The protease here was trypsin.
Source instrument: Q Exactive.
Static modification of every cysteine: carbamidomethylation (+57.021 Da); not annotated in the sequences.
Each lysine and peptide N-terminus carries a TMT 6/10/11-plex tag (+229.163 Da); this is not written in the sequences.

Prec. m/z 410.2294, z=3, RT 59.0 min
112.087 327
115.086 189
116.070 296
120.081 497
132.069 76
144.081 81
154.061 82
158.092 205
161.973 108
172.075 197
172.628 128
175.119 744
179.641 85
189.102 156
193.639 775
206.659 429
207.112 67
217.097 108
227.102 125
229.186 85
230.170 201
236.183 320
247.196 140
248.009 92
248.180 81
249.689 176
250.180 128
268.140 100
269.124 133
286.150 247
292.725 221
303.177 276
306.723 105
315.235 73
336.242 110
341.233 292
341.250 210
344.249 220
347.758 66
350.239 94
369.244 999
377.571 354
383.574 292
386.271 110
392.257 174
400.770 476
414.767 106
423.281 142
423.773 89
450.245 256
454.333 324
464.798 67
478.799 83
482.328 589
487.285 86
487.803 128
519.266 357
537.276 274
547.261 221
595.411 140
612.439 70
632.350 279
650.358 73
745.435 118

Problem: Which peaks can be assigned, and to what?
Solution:
- 175.119: y1+
- 303.177: y2+
- 450.245: y3+
- 386.271: b1+
- 193.639: b1++
- 250.180: b2++
- 612.439: b3+
- 306.723: b3++
- 158.092: y1-NH3+
- 286.150: y2-NH3+
- 519.266: y4-H3PO4+
- 632.350: y5-H3PO4+
- 745.435: y6-H3PO4+
- 482.328: b2-NH3+
- 595.411: b3-NH3+
- 341.233: b4-H3PO4++
- 414.767: b5-H3PO4++
- 478.799: b6-H3PO4++
- 377.571: precursor-H3PO4+++
- 112.087: imm. R-NH3
- 120.081: imm. F
- 230.170: intact tag

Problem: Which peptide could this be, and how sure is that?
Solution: {"RLLS[+79.9663]FQR": "almost certain, 99%"}

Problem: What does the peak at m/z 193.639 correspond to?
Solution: Ion b1++ is the peak at m/z 193.639: the first residue (R), charge 2+.

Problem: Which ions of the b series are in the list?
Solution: b1, b2 and b3.

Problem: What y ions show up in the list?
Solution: y1, y2 and y3.